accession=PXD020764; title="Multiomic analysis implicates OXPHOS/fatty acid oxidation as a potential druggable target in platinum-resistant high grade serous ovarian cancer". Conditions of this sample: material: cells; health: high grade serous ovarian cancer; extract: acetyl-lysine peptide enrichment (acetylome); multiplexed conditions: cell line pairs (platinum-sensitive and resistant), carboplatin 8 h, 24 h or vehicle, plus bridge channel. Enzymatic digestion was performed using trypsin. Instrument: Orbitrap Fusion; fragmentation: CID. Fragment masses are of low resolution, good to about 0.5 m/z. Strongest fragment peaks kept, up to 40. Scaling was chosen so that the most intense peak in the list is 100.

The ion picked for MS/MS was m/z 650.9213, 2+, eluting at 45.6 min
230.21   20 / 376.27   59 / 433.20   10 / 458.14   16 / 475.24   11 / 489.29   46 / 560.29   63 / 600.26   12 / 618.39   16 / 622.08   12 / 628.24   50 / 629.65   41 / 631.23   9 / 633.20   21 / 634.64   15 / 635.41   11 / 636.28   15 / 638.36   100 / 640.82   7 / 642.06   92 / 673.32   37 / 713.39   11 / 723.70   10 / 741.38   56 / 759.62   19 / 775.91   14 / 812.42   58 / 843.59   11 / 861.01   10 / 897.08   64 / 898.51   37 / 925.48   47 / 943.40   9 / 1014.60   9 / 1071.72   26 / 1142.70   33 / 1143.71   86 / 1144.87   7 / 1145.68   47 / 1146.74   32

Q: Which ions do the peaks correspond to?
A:
m/z 376.27: y1
m/z 489.29: y2
m/z 560.29: y3
m/z 673.32: y4
m/z 843.59: y5
m/z 1014.60: y7
m/z 458.14: b3
m/z 628.24: b4
m/z 741.38: b5
m/z 812.42: b6
m/z 925.48: b7
m/z 600.26: a4
m/z 713.39: a5
m/z 642.06: prec-H2O^2

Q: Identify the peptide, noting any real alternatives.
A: [+229.1629]-GGNK[+42.0106]LALK[+229.1629] (confident, 99%)

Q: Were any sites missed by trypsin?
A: None present.